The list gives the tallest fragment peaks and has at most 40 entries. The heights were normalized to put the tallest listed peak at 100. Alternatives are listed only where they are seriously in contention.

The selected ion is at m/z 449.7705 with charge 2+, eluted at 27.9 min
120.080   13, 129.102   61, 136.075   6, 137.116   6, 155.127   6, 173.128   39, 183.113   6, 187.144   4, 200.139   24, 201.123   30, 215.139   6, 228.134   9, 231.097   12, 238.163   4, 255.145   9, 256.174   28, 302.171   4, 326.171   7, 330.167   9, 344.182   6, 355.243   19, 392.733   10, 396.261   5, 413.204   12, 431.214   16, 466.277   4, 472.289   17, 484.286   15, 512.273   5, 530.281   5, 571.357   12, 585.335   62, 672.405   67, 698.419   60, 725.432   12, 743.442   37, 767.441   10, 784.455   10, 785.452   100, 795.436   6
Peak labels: 155.127 = y1 +K(+8); 256.174 = y2 +T; 355.243 = y3 +V; 484.286 = y4 +E; 585.335 = y5 +T; 698.419 = y6 +I; 785.452 = y7 +S; 201.123 = b2 +LS; 137.116 = y1-H2O; 238.163 = y2-H2O; 466.277 = y4-H2O; 767.441 = y7-H2O; 183.113 = b2-H2O; 173.128 = a2; 187.144 = int IT-CO; 215.139 = int IT; 231.097 = int TE; 302.171 = int SIT; 326.171 = int ITE-H2O; 330.167 = int TEV; 344.182 = int ITE; 431.214 = int SITE
Best candidate: LSITEVTK(+8)
Assignment confidence: 0.99
Modified residues: a heavy SILAC label on K8; Molecular formula: C33[13C]6H71N7[15N]2O14; Monoisotopic mass: 897.5262 Da; Mass error: +0.2 ppm; Share of listed intensity explained: 59%; Bonds covered: 7 of 7; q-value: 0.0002; From protein: Unconventional myosin-Id (MYO1D, O94832); Taxon: Homo sapiens; Stretches of unproven order: none

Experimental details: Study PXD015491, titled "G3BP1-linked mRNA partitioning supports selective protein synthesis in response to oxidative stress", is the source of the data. The sample derives from Homo sapiens. Sample conditions: strain: PC-3; material: cells; extract: streptavidin pull-down of APEX-biotinylated proteins; silac mix: light empty-vector APEX control and heavy APEX-G3BP1. The protease used was trypsin. Precursors were fragmented using HCD; instrument: Orbitrap Fusion Lumos.